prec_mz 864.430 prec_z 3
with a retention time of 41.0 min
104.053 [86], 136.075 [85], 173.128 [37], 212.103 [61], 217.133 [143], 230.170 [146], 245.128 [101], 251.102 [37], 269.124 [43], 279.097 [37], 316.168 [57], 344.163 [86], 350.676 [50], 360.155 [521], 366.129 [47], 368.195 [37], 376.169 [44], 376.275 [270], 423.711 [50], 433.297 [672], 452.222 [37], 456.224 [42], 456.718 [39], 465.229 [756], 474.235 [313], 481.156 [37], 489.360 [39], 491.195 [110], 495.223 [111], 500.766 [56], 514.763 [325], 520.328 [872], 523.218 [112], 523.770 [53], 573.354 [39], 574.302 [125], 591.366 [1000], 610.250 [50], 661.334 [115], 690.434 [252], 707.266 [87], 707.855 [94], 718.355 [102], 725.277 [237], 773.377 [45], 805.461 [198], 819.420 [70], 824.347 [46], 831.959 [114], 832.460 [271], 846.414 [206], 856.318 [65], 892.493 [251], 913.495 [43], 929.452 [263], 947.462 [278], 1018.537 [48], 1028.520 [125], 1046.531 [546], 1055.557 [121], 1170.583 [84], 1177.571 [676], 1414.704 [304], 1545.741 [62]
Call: [+229.1629]-ESQSGQTVMPFDYSDVASGK[+229.1629] (prob. 0.99)
Molecular formula: C106[13C]8H177N25[15N]2O39S | Theoretical neutral mass: 2590.2627 Da | Backbone bonds with an ion: 16 of 19 | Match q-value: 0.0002 | Source protein: Polysaccharide export protein (DQK91_20355, A0A6P1ZE79) | Position in protein: 162-181 | Species: Oceanidesulfovibrio marinus | Observed mass: 2590.268 Da
Annotated peaks:
376.275	y(1)
433.297	y(2)
520.328	y(3)
591.366	y(4)
690.434	y(5)
805.461	y(6)
892.493	y(7)
1055.557	y(8)
1170.583	y(9)
1414.704	y(11)
707.855	y(11)^2+
1545.741	y(12)
773.377	y(12)^2+
574.302	b(3)
661.334	b(4)
718.355	b(5)
846.414	b(6)
947.462	b(7)
1046.531	b(8)
1177.571	b(9)
573.354	y(4)-18
929.452	b(7)-18
1028.520	b(8)-18
1018.537	a(8)
217.133	internal-PF-28
245.128	internal-PF
251.102	internal-YS
279.097	internal-DY
360.155	internal-PFD
366.129	internal-DYS
376.169	internal-MPF
481.156	internal-DYSD
491.195	internal-MPFD
523.218	internal-PFDY
610.250	internal-PFDYS
725.277	internal-PFDYSD
104.053	imm M
136.075	imm Y
230.170	intact tag

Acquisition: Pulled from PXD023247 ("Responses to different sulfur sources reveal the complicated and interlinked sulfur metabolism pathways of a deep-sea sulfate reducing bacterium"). Origin (species): Oceanidesulfovibrio marinus. The sample: run type: fraction series; strain: CS1; material: cells. The proteins underwent trypsin digestion. Precursors were fragmented using HCD; instrument: Q Exactive Plus.